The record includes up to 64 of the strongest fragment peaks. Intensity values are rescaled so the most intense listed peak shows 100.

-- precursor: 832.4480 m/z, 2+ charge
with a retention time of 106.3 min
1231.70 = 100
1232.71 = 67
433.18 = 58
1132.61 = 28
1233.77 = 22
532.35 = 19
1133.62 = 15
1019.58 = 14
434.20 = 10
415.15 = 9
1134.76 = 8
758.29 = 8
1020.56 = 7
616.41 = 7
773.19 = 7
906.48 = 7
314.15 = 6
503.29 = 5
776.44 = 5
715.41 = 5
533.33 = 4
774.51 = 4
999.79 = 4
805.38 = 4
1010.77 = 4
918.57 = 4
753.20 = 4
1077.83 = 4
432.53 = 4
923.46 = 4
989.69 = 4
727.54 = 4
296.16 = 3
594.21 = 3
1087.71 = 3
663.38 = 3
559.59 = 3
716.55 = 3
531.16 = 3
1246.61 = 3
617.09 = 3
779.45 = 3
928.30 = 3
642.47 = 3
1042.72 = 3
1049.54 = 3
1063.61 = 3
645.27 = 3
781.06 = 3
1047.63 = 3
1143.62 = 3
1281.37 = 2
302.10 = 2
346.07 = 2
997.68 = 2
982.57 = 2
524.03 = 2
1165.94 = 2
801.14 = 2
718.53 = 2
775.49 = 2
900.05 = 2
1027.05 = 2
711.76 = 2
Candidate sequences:
1. FNRPFLMIIVPTDT: 99%
Mods: none
Formula: C78H122N18O20S
Precursor mass error: +0.7 ppm
Explained intensity: 63%
From protein: Alpha-1-antichymotrypsin (SERPINA3, P01011)
Protein positions: 395-408
Protein's organism: Homo sapiens
Termini: one end was not made by the enzyme
Peak annotations:
| m/z | ion |
|---|---|
| 415.15 | y4-H2O |
| 433.18 | y4 |
| 434.20 | y4 iso1 |
| 532.35 | y5 |
| 533.33 | y5 iso1 |
| 906.48 | b7 |
| 1019.58 | b8 |
| 1020.56 | b8 iso1 |
| 1132.61 | b9 |
| 1133.62 | b9 iso1 |
| 1231.70 | b10 |
| 1232.71 | b10 iso1 |
| 1246.61 | y11 |

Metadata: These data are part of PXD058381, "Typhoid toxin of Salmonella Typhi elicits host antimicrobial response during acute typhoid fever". Source organism: Homo sapiens. Plasma proteomics of human participants challenged with wild-type toxigenic or toxin-negative Salmonella Typhi, compared with uninfected baseline samples. The study asks which host proteins are released in response to typhoid toxin during bacteraemia. The sample: material: blood plasma, immunodepleted of 14 abundant proteins. Enzyme: trypsin. How were the spectra acquired? On LTQ Orbitrap Elite, using CID. Fragments were measured at unit resolution, so match them within 0.5 m/z.